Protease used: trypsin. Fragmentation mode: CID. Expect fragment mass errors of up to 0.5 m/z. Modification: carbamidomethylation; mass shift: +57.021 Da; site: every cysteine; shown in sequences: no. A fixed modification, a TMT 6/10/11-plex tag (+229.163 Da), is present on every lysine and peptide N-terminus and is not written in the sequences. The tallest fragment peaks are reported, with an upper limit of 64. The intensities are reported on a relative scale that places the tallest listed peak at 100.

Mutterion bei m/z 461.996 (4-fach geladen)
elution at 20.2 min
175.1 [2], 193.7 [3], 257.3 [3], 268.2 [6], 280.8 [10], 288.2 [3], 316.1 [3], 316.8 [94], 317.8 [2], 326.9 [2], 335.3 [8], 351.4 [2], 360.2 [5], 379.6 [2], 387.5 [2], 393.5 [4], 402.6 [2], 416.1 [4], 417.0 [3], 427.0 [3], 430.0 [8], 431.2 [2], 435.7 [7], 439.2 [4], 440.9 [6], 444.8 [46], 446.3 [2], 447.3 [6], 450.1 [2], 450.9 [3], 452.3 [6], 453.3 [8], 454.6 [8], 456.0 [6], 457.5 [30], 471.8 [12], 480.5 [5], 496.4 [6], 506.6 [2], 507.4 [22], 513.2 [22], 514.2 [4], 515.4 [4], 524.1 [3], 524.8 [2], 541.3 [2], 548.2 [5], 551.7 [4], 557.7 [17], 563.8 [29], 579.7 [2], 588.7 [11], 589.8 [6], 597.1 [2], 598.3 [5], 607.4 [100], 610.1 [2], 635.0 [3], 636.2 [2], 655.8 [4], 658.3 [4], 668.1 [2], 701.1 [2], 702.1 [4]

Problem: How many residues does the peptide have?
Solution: 15 residues in total.

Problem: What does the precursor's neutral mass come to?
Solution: The value is 1843.955 Da, the product of (m/z − 1.00728) and 4.

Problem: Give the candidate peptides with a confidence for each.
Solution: RMDSIAGSERPGPSR
ID confidence: confident, 99%

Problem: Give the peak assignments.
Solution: y(12)++ (607.4), b(3)++ (316.8), prec-H2O++++ (457.5), y(11)++ (563.8), y(10)++ (507.4), y(5) (513.2), b(14)+++ (557.7), y(9)++ or b(7)-H2O++ (471.8), b(9)++ (588.7), y(5) isotope (514.2)

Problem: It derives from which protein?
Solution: 17S U2 SnRNP complex component HTATSF1 (Htatsf1, Q8BGC0), residues 385 to 399.

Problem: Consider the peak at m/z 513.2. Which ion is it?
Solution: For m/z 513.2, the assignment is y(5): the last 5 residues (PGPSR), charge 1+.

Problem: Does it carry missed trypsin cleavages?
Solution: It contains 1, located after R1.